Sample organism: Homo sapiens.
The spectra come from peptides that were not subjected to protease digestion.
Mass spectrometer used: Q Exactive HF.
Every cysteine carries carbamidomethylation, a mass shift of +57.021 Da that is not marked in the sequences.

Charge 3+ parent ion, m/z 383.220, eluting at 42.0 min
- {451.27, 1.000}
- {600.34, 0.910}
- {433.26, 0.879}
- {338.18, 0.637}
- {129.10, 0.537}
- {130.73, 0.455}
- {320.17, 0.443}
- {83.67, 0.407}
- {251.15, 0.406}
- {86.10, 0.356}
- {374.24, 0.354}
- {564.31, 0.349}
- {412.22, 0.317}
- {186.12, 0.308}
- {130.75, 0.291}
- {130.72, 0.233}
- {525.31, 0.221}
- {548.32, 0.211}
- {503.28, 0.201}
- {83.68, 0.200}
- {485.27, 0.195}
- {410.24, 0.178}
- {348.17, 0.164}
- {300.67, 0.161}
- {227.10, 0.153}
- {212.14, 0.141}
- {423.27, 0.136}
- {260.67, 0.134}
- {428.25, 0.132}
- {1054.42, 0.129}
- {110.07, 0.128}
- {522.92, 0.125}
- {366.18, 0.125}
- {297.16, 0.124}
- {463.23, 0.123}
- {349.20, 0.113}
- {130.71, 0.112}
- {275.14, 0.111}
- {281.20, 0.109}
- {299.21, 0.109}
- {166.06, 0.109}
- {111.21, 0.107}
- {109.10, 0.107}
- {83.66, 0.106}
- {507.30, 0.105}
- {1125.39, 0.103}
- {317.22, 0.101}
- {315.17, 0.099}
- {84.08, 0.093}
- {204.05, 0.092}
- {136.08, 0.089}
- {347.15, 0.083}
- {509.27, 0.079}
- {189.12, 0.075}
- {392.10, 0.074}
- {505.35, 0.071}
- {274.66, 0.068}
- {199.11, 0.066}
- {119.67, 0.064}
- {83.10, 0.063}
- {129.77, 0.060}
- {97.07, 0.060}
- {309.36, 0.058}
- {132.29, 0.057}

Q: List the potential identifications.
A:
  IHSLPPEGKLG (confidence 99%)

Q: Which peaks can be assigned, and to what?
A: imm(K-NH3) = 84.08, imm(L/I) = 86.10, imm(H) = 110.07, internal GK = 186.12, y2 = 189.12, internal PE-CO = 199.11, internal PE = 227.10, b2 = 251.15, b5++ = 274.66, internal EGK-H2O = 297.16, y3-H2O = 299.21, y6++ = 300.67, internal EGK = 315.17, y3 = 317.22, b3-H2O = 320.17, b3 = 338.18, y7++ = 349.20, y4 = 374.24, internal PEGK = 412.22, a4 = 423.27, internal EGKL = 428.25, b4-H2O = 433.26, b4 = 451.27, y5-H2O = 485.27, y5 = 503.28, y10-NH3++ = 509.27, internal PEGKL = 525.31, b5 = 548.32, y6 = 600.34

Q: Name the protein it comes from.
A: Cytochrome c oxidase subunit 8A, mitochondrial (COX8A, P10176), residues 26 to 36.